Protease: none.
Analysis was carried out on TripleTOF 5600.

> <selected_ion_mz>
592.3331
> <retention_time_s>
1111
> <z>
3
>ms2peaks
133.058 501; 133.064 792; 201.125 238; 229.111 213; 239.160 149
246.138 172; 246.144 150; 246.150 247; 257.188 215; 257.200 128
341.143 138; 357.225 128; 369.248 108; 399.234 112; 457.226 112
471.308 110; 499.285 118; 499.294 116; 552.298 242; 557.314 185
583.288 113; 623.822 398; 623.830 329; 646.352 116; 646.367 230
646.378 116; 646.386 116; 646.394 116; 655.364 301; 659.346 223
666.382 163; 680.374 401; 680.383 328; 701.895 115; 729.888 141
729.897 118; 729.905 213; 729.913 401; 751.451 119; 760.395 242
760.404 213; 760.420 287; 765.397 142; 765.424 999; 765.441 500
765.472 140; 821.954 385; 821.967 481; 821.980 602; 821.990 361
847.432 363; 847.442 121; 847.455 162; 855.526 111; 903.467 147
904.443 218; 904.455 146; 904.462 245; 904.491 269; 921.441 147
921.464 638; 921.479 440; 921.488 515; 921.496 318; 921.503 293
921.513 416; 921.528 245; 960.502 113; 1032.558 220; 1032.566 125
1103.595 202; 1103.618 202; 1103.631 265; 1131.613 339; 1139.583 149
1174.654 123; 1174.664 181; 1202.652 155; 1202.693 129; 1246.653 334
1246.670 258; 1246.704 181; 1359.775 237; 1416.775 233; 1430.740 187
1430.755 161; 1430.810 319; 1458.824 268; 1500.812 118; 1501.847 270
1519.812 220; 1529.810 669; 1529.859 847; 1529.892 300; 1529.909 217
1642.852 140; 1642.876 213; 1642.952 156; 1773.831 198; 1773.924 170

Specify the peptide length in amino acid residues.
Its length is 17 residues.

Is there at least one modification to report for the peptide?
No, none to report.

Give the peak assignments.
m/z 246.144: y2 +IN
m/z 201.125: b2 +VT
m/z 357.225: b3 +R
m/z 499.294: b5 +AA
m/z 646.367: b6 +F
m/z 760.404: b7 +N
m/z 847.442: b8 +S
m/z 904.462: b9 +G
m/z 1032.558: b10 +K
m/z 1131.613: b11 +V
m/z 1246.653: b12 +D
m/z 623.830: b12++
m/z 680.374: b13++ +I
m/z 1458.824: b14 +V
m/z 729.905: b14++
m/z 1529.859: b15 +A
m/z 765.424: b15++
m/z 821.967: b16++ +I
m/z 499.285: y10-H2O++
m/z 557.314: b11-H2O++
m/z 1103.631: a11
m/z 1430.810: a14
m/z 1501.847: a15

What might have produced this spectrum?
VTRAAFNSGKVDIVAIN, 0.99

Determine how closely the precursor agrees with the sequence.
Taking 592.3319 as the calculated m/z, the error equals +2.1 ppm.

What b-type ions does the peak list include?
b2, b3, b5, b6, b7, b8, b9, b10, b11, b12, b13, b14, b15 and b16.

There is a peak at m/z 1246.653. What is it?
mz=1246.653; ion=b12; description=the first 12 residues (VTRAAFNSGKVD), charge 1+

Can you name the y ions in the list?
y2.